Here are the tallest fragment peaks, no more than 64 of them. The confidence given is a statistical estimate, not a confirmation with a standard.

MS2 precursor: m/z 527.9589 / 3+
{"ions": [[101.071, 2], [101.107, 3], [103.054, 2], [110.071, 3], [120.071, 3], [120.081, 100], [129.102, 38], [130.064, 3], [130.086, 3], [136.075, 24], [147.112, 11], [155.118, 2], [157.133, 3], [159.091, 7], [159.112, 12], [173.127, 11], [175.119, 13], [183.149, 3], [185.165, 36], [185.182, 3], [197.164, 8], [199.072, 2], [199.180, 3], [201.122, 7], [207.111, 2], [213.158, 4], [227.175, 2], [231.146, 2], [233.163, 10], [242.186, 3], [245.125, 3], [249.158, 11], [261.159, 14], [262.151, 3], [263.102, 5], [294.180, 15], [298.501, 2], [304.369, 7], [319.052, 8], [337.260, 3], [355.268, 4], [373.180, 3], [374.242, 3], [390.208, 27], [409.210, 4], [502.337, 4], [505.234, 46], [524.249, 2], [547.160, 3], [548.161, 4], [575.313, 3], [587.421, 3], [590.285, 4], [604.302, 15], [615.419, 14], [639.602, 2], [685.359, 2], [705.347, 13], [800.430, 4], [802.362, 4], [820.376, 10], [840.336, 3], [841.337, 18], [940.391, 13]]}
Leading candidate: KIIFLFDTVDQSR
Match probability: 0.99
Modifications: none | Formula: C73H116N18O21 | Calculated mass: 1580.8562 Da | Bond coverage: 11 of 12 | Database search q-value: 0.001
Labelled peaks:
Imm-Q	101.07
a1	101.11
Imm-F	120.08
int. TV-CO	173.13
y1	175.12
int. II-CO	199.18
int. TV	201.12
int. II	227.18
int. IF-CO	233.16
b2	242.19
y2-NH3	245.13
int. IF	261.16
y2	262.15
int. FD	263.10
b3-H2O	337.26
b3	355.27
y3-NH3	373.18
int. IIF	374.24
y3	390.21
b4	502.34
y4	505.23
a5	587.42
y5	604.30
b5	615.42
y6	705.35
y7-H2O	802.36
y7	820.38

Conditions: The sample was obtained from Prorocentrum donghaiense. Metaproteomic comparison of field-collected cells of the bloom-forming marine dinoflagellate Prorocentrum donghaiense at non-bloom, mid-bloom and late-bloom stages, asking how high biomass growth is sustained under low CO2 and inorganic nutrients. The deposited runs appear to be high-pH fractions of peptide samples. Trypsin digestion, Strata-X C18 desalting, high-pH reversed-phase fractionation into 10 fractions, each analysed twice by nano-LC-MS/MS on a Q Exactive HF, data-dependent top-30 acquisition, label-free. Conditions of this sample: material: cells (field phytoplankton); setting: coastal sea, dinoflagellate bloom area; extract: tryptic peptides, high-pH reversed-phase fraction. The protein sample was treated with trypsin for digestion. Fragmentation by HCD; spectra measured on Q Exactive HF.